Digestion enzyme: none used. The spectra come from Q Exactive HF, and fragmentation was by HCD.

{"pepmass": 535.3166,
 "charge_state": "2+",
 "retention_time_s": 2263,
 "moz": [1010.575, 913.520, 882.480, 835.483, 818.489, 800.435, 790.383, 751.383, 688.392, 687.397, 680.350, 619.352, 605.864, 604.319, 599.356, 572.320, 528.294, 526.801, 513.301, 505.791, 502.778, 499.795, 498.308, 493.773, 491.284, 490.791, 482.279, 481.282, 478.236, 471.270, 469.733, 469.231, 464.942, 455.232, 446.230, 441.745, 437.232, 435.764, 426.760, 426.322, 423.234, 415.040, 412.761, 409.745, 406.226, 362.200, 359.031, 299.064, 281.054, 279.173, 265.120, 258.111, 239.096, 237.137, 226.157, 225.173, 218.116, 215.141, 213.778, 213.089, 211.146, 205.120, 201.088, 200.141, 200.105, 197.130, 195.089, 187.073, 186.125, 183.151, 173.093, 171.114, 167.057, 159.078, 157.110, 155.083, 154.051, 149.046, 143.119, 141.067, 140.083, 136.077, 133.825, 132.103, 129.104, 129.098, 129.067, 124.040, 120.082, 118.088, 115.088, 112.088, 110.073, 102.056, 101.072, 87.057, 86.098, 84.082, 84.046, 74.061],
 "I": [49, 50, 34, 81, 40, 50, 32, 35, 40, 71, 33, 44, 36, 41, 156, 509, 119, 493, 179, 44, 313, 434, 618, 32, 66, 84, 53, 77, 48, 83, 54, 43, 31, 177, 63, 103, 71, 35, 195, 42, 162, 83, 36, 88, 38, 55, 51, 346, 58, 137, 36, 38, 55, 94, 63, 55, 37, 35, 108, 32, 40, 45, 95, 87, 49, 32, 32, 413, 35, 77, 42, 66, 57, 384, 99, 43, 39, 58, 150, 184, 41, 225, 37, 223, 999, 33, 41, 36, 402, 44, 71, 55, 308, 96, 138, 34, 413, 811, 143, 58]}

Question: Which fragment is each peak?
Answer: 218.116 -> y2 +QA, 471.270 -> y4 +PR, 572.320 -> y5 +T, 800.435 -> y7 +LD, 913.520 -> y8 +L, 498.308 -> b4, 599.356 -> b5 +T, 426.760 -> b7(2+) +PR, 490.791 -> b8(2+) +Q, 200.105 -> y2-H2O, 201.088 -> y2-NH3, 481.282 -> b4-NH3, 835.483 -> b7-NH3, 482.279 -> b8-NH3(2+), 526.801 -> precursor-NH3(2+), 74.061 -> immonium T, 84.046 -> immonium Q-NH3, 86.098 -> immonium L/I, 101.072 -> immonium Q, 112.088 -> immonium R-NH3, 491.284 -> b8(2+) M+1

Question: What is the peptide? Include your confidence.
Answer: RLLDTPRQA 0.99